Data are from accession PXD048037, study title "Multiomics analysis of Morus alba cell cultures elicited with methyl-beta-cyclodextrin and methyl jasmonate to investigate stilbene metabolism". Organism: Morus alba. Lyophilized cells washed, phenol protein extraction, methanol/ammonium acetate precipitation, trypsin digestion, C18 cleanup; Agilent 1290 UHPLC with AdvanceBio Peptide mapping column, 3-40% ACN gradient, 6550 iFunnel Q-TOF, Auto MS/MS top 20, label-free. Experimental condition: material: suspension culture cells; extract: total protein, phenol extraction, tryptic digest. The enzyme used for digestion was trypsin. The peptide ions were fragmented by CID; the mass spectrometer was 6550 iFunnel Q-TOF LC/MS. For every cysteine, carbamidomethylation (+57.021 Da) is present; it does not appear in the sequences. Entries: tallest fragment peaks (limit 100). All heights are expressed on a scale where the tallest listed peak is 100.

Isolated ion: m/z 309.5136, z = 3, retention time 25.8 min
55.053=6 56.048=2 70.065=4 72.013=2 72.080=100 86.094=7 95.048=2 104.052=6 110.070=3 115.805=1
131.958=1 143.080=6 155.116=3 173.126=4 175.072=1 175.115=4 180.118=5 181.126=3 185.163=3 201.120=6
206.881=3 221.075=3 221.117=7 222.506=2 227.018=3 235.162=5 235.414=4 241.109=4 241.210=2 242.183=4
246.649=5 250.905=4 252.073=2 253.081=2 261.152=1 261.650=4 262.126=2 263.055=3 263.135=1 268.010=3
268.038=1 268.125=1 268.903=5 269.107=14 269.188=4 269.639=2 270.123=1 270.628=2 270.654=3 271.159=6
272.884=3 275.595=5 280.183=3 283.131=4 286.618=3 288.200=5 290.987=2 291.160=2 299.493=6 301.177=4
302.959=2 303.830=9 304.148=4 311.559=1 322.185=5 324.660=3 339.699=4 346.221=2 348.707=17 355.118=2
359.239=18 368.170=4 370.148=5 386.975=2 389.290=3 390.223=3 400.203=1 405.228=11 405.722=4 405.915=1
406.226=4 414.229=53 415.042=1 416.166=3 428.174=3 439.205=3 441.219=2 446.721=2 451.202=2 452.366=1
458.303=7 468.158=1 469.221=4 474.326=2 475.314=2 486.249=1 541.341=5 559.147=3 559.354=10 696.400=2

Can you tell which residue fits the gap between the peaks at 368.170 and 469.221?
The gap comes to 101.051. The residue that fits is threonine (T), residue mass 101.048.

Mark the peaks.
y1 = 175.115, y2 = 288.200, y3 = 359.239, y4 = 458.303, y5 = 559.354, y5²⁺ = 280.183, y6 = 696.400, y6²⁺ = 348.707, y7²⁺ = 414.229, b3 = 368.170, b4 = 469.221, y5-H2O = 541.341, y6-H2O²⁺ = 339.699, y7-H2O²⁺ = 405.228, y7-NH3²⁺ = 405.722, b4-H2O = 451.202, precursor-NH3³⁺ = 303.830, int MH-CO = 241.109, int MH = 269.107, immonium V = 72.080, immonium L/I = 86.094, immonium M = 104.052, immonium H = 110.070

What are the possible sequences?
VMHTVALR, 0.99

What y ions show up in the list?
y1, y2, y3, y4, y5, y6 and y7.

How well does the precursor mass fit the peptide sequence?
The calculated m/z comes out at 309.5129, for an error of +2.4 ppm.

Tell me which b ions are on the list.
b3 and b4.

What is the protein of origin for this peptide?
Pyruvate kinase (L484_023313, W9RWF7, Morus notabilis), residues 425 to 432; the same sequence is also encoded elsewhere (other genes: 1).